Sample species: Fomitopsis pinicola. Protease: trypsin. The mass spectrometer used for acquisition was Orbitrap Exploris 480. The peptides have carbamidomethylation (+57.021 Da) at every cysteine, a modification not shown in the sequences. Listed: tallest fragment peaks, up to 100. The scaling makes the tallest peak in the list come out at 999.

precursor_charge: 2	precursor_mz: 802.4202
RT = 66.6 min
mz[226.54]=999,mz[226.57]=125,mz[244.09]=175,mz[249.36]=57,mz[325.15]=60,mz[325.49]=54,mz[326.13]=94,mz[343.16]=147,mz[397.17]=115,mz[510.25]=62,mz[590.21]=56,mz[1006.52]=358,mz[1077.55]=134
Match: QDVALAPNASTELFK, 90%
Modifications: none
Theoretical neutral mass: 1602.8253 Da
Precursor error: +0.3 ppm
Bonds covered: 4 of 14
Protein match: Beta-mannosidase B (FOMPIDRAFT_49536, S8EJV5)
Residues the ladder does not order: Q1-D2, A4-L5, P7-K15
What each peak is: [(1006.52, "y9"), (1077.55, "y10 +A"), (244.09, "b2 +QD"), (343.16, "b3 +V"), (325.15, "b3-18"), (326.13, "b3-17"), (397.17, "b4-17"), (510.25, "b5-17")]